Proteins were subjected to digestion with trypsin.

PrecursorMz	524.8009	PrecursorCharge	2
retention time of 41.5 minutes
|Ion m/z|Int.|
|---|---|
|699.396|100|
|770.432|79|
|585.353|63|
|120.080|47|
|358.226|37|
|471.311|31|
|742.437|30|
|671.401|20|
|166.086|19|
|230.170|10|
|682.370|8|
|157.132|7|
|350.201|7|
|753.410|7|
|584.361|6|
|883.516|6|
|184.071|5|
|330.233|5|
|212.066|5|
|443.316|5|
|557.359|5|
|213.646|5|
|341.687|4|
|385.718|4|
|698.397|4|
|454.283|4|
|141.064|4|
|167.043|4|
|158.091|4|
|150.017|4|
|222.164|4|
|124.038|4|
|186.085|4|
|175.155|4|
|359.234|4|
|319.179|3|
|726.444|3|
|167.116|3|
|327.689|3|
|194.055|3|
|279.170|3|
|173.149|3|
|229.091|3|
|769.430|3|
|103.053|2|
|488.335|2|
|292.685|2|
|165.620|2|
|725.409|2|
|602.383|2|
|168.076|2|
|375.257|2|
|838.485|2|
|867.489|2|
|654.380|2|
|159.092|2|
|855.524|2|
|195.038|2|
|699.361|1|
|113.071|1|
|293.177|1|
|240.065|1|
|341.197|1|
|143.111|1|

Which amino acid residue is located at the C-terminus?
The residue is phenylalanine (F).

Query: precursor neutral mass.
1047.587 Da; that is (m/z − 1.00728) times 2.

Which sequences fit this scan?
(tmt)-QINNAIF (99%)

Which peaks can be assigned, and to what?
166.086 → y1
279.170 → y2
358.226 → b1
471.311 → b2
585.353 → b3
699.396 → b4
770.432 → b5
883.516 → b6
454.283 → b2-NH3
682.370 → b4-NH3
753.410 → b5-NH3
330.233 → a1
443.316 → a2
557.359 → a3
671.401 → a4
742.437 → a5
855.524 → a6
158.091 → int. NA-CO
186.085 → int. NA
229.091 → int. NN
120.080 → F immonium
230.170 → tag ion

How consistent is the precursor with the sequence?
The m/z should be 524.8031 in theory, so the error is -4.1 ppm.

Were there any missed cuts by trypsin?
None.

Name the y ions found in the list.
y1 and y2.